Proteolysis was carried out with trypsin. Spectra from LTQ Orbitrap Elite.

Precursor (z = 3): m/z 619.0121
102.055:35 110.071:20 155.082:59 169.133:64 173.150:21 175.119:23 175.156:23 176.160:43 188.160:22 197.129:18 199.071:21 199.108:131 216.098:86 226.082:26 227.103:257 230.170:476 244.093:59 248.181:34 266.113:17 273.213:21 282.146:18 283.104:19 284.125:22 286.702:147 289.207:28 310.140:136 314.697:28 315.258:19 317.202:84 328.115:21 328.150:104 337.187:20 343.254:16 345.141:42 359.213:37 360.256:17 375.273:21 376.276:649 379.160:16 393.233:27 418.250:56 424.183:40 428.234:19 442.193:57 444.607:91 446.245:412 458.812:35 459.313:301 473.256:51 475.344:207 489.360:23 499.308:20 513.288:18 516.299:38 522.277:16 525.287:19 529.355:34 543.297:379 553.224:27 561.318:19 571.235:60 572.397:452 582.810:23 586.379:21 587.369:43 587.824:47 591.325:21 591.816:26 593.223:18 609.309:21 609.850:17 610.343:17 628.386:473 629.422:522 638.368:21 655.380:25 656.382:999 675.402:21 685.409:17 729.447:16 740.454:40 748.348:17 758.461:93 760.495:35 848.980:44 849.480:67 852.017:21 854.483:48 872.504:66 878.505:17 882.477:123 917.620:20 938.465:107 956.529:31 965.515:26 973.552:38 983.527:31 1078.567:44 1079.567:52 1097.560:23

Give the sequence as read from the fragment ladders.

The precursor appears at m/z 619.0121 with charge 3+; its neutral mass is 1854.014 Da.

y-ion series, C-terminus onward, starting at 19.018 (water plus a proton):
y1 376.276: +357.258 = K(+229.16)
y2 475.344: +99.068 = V
y3 572.397: +97.053 = P
y4 629.422: +57.025 = G
y5 758.461: +129.039 = E
y6 872.504: +114.043 = N
y7 973.552: +101.048 = T
Remaining mass between the last y ion and MH+: 881.47 = unidentified residues

b ladder, starting at 1.007 for a proton, read from the N-terminus:
b1 317.202: +316.195 = S with the terminal +229.16
b2 446.245: +129.043 = E
b3 543.297: +97.052 = P
b4 656.382: +113.085 = L/I
b6 882.477: +226.095 = a gap consistent with E + P
b7 983.527: +101.050 = T
b8 1097.560: +114.033 = N

Putting the steps together: [TMT6plex]-SEPL(226.095 Da)TNEGPVK[TMT6plex]. This is not a full sequence. Any L could be I.

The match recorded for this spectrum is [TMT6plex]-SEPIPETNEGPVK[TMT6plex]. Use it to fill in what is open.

The gap of 226.095 is PE, calculated 226.095.
Calculated mass 1854.014 Da; observed 1854.014 Da.

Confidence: 0.99
Fragment assignments: b4 (656.38); y1 (376.28); y4 (629.42); cleaved tag (230.17); a4 (628.39); y3 (572.40); b2 (446.25); b3 (543.30); int(EP) (227.10); y2 (475.34); y3^2 (286.70); int(PET-H2O) (310.14); int(EP-CO) (199.11); b6 (882.48); int(PET) (328.15); y5 (758.46); int(TN) (216.10); b1 (317.20); y6 (872.50); int(PV-CO) (169.13); int(PETNE) (571.24); int(GP) (155.08); int(NE) (244.09); int(PETN) (442.19); a2 (418.25); b8-H2O (1079.57); a6 (854.48); int(ETN) (345.14); y5-H2O (740.45); y7 (973.55); E immonium (102.06); y7-NH3 (956.53); b7 (983.53); a1 (289.21); int(NE-H2O) (226.08); y9-NH3^2 (591.82); b7-H2O (965.52); b8 (1097.56); int(EGP) (284.13); y9-H2O^2 (591.33); b4-H2O (638.37); b2-H2O (428.23); b3-H2O (525.29); int(PV) (197.13); int(EGP-H2O) (266.11)